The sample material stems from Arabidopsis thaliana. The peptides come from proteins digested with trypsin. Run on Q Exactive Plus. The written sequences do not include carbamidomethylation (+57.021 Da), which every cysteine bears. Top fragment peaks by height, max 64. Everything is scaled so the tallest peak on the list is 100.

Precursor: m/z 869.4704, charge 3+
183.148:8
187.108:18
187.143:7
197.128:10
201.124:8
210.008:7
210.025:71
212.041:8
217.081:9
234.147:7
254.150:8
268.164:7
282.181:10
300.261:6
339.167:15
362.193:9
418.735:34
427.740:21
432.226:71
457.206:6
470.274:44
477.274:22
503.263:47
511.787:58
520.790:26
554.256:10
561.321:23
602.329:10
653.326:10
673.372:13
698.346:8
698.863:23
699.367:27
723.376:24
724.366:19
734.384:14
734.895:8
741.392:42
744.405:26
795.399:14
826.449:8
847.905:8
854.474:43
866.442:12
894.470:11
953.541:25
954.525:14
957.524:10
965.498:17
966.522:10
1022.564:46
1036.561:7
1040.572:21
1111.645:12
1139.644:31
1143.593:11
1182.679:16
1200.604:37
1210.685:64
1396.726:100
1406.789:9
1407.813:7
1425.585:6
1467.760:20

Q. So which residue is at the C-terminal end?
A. K (lysine).

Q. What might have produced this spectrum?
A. RVVDPSSIVSVAPVGGENVAAVAPGMK [firm, 99%]

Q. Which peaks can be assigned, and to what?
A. 432.226 -> y4, 503.263 -> y5, 602.329 -> y6, 673.372 -> y7, 744.405 -> y8, 957.524 -> y10, 1143.593 -> y12, 1200.604 -> y13, 1396.726 -> y15, 698.863 -> y15^2+, 1467.760 -> y16, 734.384 -> y16^2+, 470.274 -> b4, 741.392 -> b7, 854.474 -> b8, 427.740 -> b8^2+, 953.541 -> b9, 477.274 -> b9^2+, 1040.572 -> b10, 520.790 -> b10^2+, 1139.644 -> b11, 1210.685 -> b12, 1406.789 -> b14, 826.449 -> y9-17, 723.376 -> b7-18, 724.366 -> b7-17, 362.193 -> b7-18^2+, 418.735 -> b8-18^2+, 1022.564 -> b10-18, 511.787 -> b10-18^2+, 561.321 -> b11-18^2+, 1111.645 -> a11, 1182.679 -> a12, 187.108 -> internal-VS, 197.128 -> internal-PV, 201.124 -> internal-SI, 254.150 -> internal-PVG, 268.164 -> internal-VAP, 554.256 -> internal-PVGGEN, 699.367 -> y15^2+ isotope

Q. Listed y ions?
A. y4, y5, y6, y7, y8, y10, y12, y13, y15 and y16.

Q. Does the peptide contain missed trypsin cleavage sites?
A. 1 (after R1).